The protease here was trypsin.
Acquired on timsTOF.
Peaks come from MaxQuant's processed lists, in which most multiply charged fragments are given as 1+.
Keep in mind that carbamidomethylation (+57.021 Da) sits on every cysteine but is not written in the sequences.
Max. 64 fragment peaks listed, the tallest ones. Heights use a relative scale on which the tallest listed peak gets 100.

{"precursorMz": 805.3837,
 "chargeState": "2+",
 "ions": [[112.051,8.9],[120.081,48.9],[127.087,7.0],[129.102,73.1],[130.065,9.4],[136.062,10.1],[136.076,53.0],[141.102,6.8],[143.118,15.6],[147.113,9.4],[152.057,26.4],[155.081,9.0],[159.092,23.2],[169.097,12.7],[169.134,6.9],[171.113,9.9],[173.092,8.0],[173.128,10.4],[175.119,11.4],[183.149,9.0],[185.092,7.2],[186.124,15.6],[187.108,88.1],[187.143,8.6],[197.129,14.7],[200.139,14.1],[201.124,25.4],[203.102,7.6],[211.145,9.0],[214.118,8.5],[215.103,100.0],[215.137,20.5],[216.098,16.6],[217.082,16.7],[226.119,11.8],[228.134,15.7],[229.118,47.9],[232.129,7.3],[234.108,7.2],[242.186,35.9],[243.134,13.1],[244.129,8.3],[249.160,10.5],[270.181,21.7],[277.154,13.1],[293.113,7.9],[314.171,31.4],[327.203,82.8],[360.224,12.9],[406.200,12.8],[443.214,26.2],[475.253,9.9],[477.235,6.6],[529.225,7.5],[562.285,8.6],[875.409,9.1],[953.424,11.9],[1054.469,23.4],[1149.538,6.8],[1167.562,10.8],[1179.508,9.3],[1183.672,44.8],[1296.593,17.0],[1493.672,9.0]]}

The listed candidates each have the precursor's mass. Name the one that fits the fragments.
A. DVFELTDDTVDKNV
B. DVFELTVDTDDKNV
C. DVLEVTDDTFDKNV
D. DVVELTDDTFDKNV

The peptide is DVVELTDDTFDKNV (D). Looking at matched b and y ions, we get 4 for A, 4 for B, 6 for C and 10 for D.

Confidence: secure
Labelled peaks: 120.081: Imm-F; 187.108: a2; 214.118: y2-18; 215.103: b2; 232.129: y2; 314.171: b3; 360.224: y3; 443.214: b4; 475.253: y4; 953.424: y8; 1054.469: y9; 1149.538: y10-18; 1167.562: y10; 1296.593: y11